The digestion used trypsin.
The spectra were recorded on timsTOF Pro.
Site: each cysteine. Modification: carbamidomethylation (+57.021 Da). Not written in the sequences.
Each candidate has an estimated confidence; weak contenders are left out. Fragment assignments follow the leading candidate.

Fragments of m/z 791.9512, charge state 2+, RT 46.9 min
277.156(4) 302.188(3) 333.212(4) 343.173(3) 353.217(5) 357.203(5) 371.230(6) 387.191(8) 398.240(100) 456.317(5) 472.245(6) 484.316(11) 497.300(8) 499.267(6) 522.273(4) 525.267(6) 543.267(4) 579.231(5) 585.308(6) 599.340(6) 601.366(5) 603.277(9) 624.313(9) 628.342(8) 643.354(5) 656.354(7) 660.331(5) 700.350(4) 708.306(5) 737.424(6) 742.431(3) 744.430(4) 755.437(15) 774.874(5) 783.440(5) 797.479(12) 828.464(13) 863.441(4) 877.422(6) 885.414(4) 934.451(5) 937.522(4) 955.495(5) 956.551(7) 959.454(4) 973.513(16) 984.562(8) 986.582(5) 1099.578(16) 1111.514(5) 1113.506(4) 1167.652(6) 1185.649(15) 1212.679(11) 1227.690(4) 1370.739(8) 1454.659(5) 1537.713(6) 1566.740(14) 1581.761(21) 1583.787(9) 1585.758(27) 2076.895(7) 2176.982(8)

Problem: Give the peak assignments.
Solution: 398.240 y4, 1099.578 y11, 1185.649 b12, 755.437 b8, 828.464 y8, 1212.679 y12, 484.316 b5, 497.300 y5, 628.342 y6, 984.562 y10, 1370.739 y14, 656.354 b7, 371.230 b4, 599.340 b6, 1167.652 b12-H2O, 737.424 b8-H2O, 783.440 parent-NH3^2+, 456.317 a5, 353.217 b4-H2O, 937.522 b10-H2O

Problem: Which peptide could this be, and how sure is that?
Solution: IVSALDGVSLMVPPGK
Confidence: confident

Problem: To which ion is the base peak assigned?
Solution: What appears at m/z 398.240 is y4, namely the last 4 residues (PPGK), charge 1+.